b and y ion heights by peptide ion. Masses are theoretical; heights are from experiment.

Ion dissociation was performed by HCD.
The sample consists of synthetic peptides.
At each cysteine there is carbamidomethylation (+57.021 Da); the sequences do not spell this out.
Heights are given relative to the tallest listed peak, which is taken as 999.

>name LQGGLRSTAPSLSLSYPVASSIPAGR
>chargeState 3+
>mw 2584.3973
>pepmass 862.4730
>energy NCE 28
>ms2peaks
  Mz:175.119 relInt:36 id:y1
  Mz:242.150 relInt:70 id:b2
  Mz:400.230 relInt:232 id:y4
  Mz:477.772 relInt:178 id:y10 2+
  Mz:513.314 relInt:50 id:y5
  Mz:534.793 relInt:27 id:b11 2+
  Mz:559.304 relInt:54 id:y11 2+
  Mz:591.336 relInt:57 id:b12 2+
  Mz:600.346 relInt:58 id:y6
  Mz:634.852 relInt:73 id:b13 2+
  Mz:687.378 relInt:158 id:y7
  Mz:734.910 relInt:47 id:b15 2+
  Mz:758.416 relInt:222 id:y8
  Mz:759.420 relInt:84 id:y15 2+
  Mz:813.458 relInt:26 id:b8
  Mz:857.484 relInt:124 id:y9
  Mz:884.495 relInt:248 id:b9
  Mz:937.505 relInt:30 id:y19 2+
  Mz:954.537 relInt:999 id:y10
  Mz:1068.580 relInt:27 id:b11
  Mz:1117.600 relInt:160 id:y11
  Mz:1172.635 relInt:32 id:y24 2+
  Mz:1181.664 relInt:65 id:b12
  Mz:1204.632 relInt:159 id:y12
  Mz:1268.696 relInt:27 id:b13
  Mz:1381.780 relInt:43 id:b14
  Mz:1468.812 relInt:51 id:b15
  Mz:1604.864 relInt:33 id:y16
  Mz:1631.875 relInt:93 id:b16

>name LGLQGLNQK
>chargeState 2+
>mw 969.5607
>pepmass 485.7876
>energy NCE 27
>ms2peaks
  Mz:147.113 relInt:666 id:y1
  Mz:171.113 relInt:551 id:b2
  Mz:275.171 relInt:319 id:y2
  Mz:284.197 relInt:208 id:b3
  Mz:344.193 relInt:148 id:y6 2+
  Mz:389.214 relInt:291 id:y3
  Mz:400.735 relInt:406 id:y7 2+
  Mz:559.320 relInt:999 id:y5
  Mz:687.378 relInt:603 id:y6
  Mz:800.462 relInt:243 id:y7
  Mz:857.484 relInt:472 id:y8

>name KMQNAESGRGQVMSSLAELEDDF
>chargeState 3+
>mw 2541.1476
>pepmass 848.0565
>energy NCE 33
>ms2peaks
  Mz:166.086 relInt:999 id:y1
  Mz:260.143 relInt:85 id:b2
  Mz:281.113 relInt:526 id:y2
  Mz:388.201 relInt:68 id:b3
  Mz:396.140 relInt:97 id:y3
  Mz:502.244 relInt:81 id:b4
  Mz:525.183 relInt:64 id:y4
  Mz:573.281 relInt:74 id:b5
  Mz:594.283 relInt:274 id:b11 2+
  Mz:638.267 relInt:87 id:y5
  Mz:643.817 relInt:361 id:b12 2+
  Mz:702.324 relInt:72 id:b6
  Mz:709.337 relInt:313 id:b13 2+
  Mz:752.853 relInt:180 id:b14 2+
  Mz:796.369 relInt:571 id:b15 2+
  Mz:852.911 relInt:532 id:b16 2+
  Mz:888.430 relInt:708 id:b17 2+
  Mz:952.951 relInt:839 id:b18 2+
  Mz:1002.479 relInt:47 id:b9
  Mz:1009.493 relInt:155 id:b19 2+
  Mz:1074.015 relInt:57 id:b20 2+
  Mz:1131.528 relInt:43 id:b21 2+
  Mz:1189.042 relInt:42 id:b22 2+
  Mz:1286.627 relInt:51 id:b12

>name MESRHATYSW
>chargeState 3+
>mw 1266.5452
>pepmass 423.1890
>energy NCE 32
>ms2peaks
  Mz:205.097 relInt:999 id:y1
  Mz:261.090 relInt:191 id:b2
  Mz:292.129 relInt:316 id:y2
  Mz:321.145 relInt:456 id:b5 2+
  Mz:356.663 relInt:597 id:b6 2+
  Mz:407.187 relInt:628 id:b7 2+
  Mz:488.719 relInt:79 id:b8 2+
  Mz:504.223 relInt:271 id:b4
  Mz:532.235 relInt:92 id:b9 2+
  Mz:641.282 relInt:439 id:b5
  Mz:712.320 relInt:254 id:b6
  Mz:813.367 relInt:324 id:b7

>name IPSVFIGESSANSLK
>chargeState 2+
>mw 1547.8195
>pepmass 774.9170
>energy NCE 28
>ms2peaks
  Mz:147.113 relInt:86 id:y1
  Mz:211.144 relInt:185 id:b2
  Mz:260.197 relInt:46 id:y2
  Mz:298.176 relInt:200 id:b3
  Mz:347.229 relInt:58 id:y3
  Mz:397.245 relInt:212 id:b4
  Mz:461.272 relInt:65 id:y4
  Mz:503.264 relInt:17 id:y10 2+
  Mz:532.309 relInt:46 id:y5
  Mz:544.313 relInt:405 id:b5
  Mz:576.798 relInt:29 id:y11 2+
  Mz:619.341 relInt:72 id:y6
  Mz:626.333 relInt:10 id:y12 2+
  Mz:657.397 relInt:145 id:b6
  Mz:669.849 relInt:7 id:y13 2+
  Mz:706.373 relInt:160 id:y7
  Mz:714.419 relInt:26 id:b7
  Mz:718.375 relInt:911 id:y14 2+
  Mz:835.416 relInt:117 id:y8
  Mz:843.461 relInt:27 id:b8
  Mz:892.437 relInt:999 id:y9
  Mz:930.493 relInt:11 id:b9
  Mz:1005.521 relInt:461 id:y10
  Mz:1088.562 relInt:17 id:b11
  Mz:1152.589 relInt:558 id:y11
  Mz:1202.605 relInt:7 id:b12
  Mz:1251.658 relInt:95 id:y12
  Mz:1289.637 relInt:19 id:b13
  Mz:1338.690 relInt:229 id:y13
  Mz:1402.721 relInt:10 id:b14
  Mz:1435.743 relInt:43 id:y14

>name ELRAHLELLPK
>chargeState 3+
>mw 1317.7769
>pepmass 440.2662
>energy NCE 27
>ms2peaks
  Mz:147.113 relInt:93 id:y1
  Mz:235.670 relInt:2 id:y4 2+
  Mz:243.134 relInt:67 id:b2
  Mz:244.166 relInt:445 id:y2
  Mz:304.169 relInt:202 id:b5 2+
  Mz:356.734 relInt:56 id:y6 2+
  Mz:357.250 relInt:48 id:y3
  Mz:360.711 relInt:137 id:b6 2+
  Mz:399.235 relInt:11 id:b3
  Mz:425.233 relInt:682 id:b7 2+
  Mz:460.782 relInt:14 id:y8 2+
  Mz:470.272 relInt:13 id:b4
  Mz:470.334 relInt:111 id:y4
  Mz:481.775 relInt:999 id:b8 2+
  Mz:538.317 relInt:215 id:b9 2+
  Mz:586.843 relInt:19 id:b10 2+
  Mz:595.374 relInt:21 id:y10 2+
  Mz:599.376 relInt:170 id:y5
  Mz:607.331 relInt:304 id:b5
  Mz:712.460 relInt:74 id:y6
  Mz:720.415 relInt:21 id:b6
  Mz:849.458 relInt:47 id:b7
  Mz:962.542 relInt:51 id:b8
  Mz:1075.626 relInt:25 id:b9